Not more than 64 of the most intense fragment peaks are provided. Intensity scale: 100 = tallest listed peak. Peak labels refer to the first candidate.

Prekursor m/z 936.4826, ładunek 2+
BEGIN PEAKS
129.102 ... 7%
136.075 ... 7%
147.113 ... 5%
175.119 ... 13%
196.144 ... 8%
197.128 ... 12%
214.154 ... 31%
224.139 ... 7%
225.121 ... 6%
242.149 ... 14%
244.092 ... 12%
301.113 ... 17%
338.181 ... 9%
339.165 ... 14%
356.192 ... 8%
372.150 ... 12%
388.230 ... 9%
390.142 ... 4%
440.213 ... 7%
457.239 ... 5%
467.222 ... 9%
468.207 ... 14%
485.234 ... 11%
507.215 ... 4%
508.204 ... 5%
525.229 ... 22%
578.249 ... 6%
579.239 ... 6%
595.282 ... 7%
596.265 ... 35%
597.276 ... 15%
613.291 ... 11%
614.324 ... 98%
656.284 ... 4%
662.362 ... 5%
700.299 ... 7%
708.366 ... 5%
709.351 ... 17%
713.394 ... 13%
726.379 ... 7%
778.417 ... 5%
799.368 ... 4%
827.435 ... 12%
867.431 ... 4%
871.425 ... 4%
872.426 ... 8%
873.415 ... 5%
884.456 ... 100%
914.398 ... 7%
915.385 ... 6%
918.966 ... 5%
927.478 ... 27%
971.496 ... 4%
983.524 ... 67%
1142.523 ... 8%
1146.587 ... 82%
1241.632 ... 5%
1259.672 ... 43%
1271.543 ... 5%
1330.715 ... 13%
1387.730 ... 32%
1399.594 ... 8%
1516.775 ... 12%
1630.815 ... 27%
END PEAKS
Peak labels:
y(8)+: 884.456
y(5)+: 614.324
y(10)+: 1146.587
y(9)+: 983.524
y(11)+: 1259.672
b(6)-NH3+: 596.265
y(13)+: 1387.730
a(2)+: 214.154
prec-H2O++: 927.478
y(15)+: 1630.815
b(5)-NH3+: 525.229
b(7)-NH3+: 709.351
internal NEG: 301.113
b(2)+: 242.149
b(3)-NH3+: 339.165
b(4)-NH3+: 468.207
y(1)+: 175.119
y(6)+: 713.394
y(12)+: 1330.715
internal VP: 197.128
internal NEGA: 372.150
y(14)+: 1516.775
y(7)+: 827.435
internal NE: 244.092
b(6)+: 613.291
b(4)+: 485.234
y(3)+: 388.230
b(4)-H2O+: 467.222
b(3)-H2O+: 338.181
b(3)+: 356.192
b(7)+: 726.379
b(6)-H2O+: 595.282
internal NVPE: 440.213
immonium Y: 136.075
b(2)-H2O+: 224.139
b(2)-NH3+: 225.121
b(7)-H2O+: 708.366
a(4)+: 457.239
y(8)-NH3+: 867.431
b(8)-H2O+: 871.425
What it could be:
1. QINEGALYVGNVPENVR [confident]
Mods: none
Error: -1.6 ppm
Backbone bonds with an ion: 13 of 16
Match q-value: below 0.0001
Source protein: Laminin subunit alpha (A0A7M7Q8R6)
Organism: Nasonia vitripennis
Observed mass: 1870.951 Da

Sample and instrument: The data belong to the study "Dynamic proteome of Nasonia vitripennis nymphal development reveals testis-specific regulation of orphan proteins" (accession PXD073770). Sample source (organism): Nasonia vitripennis. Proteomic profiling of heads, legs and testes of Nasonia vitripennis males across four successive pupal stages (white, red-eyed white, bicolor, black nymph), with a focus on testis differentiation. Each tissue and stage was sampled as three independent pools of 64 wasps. Peptides were generated by digestion with trypsin. Source instrument: Q Exactive HF.